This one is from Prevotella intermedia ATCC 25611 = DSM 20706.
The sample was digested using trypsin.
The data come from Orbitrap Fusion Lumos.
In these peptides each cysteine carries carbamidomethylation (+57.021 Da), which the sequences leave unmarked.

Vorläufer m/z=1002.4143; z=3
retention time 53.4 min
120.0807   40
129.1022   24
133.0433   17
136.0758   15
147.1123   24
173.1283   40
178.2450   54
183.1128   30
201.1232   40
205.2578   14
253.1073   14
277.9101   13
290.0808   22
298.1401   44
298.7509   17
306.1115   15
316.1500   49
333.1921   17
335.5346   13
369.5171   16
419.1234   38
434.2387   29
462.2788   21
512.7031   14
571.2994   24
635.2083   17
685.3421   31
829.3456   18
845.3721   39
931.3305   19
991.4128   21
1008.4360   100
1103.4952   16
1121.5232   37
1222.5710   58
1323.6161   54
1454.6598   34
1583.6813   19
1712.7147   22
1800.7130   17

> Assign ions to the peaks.
147.11 → y1 +K
333.19 → y2 +W
434.24 → y3 +T
571.30 → y4 +H
685.34 → y5 +N
845.37 → y6 +C
1008.44 → y7 +Y
1121.52 → y8 +I
1222.57 → y9 +T
1323.62 → y10 +T
1454.66 → y11 +M
201.12 → b2 +VT
316.15 → b3 +D
129.10 → y1-H2O
991.41 → y7-NH3
183.11 → b2-H2O
298.14 → b3-H2O
173.13 → a2
290.08 → internal CE
306.11 → internal MSS
419.12 → internal CEE
120.08 → immonium F
133.04 → immonium C(cam)
136.08 → immonium Y

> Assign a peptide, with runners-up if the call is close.
- VTDMSSMFSFCEEMTTIYCNHTWK - confident, 99%

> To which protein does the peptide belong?
BspA family leucine-rich repeat surface protein (CUB97_00950, A0A2M8M6Z6), residues 571 to 594; it is shared, with other genes numbering 7.